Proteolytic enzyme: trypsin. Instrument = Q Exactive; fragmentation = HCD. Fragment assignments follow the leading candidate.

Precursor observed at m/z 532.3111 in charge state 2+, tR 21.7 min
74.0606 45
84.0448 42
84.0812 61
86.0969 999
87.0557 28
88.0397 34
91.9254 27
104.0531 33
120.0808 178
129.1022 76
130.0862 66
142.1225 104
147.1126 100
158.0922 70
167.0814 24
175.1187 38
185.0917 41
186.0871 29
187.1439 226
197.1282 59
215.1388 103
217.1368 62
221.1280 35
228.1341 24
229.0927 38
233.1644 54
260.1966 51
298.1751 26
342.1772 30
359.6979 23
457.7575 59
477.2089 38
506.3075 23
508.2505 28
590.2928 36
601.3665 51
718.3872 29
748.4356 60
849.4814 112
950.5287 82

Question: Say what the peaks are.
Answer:
86.0969	imm(L/I)
187.1439	a2+
120.0808	imm(F)
849.4814	y7+
215.1388	b2+
147.1126	y1+
950.5287	y8+
129.1022	y1-H2O+
130.0862	y1-NH3+
84.0812	imm(K-NH3)
748.4356	y6+
197.1282	b2-H2O+
260.1966	y2+
601.3665	y5+
74.0606	imm(T)
229.0927	internal NN
477.2089	internal TFNN
342.1772	internal NNI
87.0557	imm(N)
298.1751	b3-H2O+
228.1341	internal NI

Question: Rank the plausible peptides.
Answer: ITTFNNIIK 99%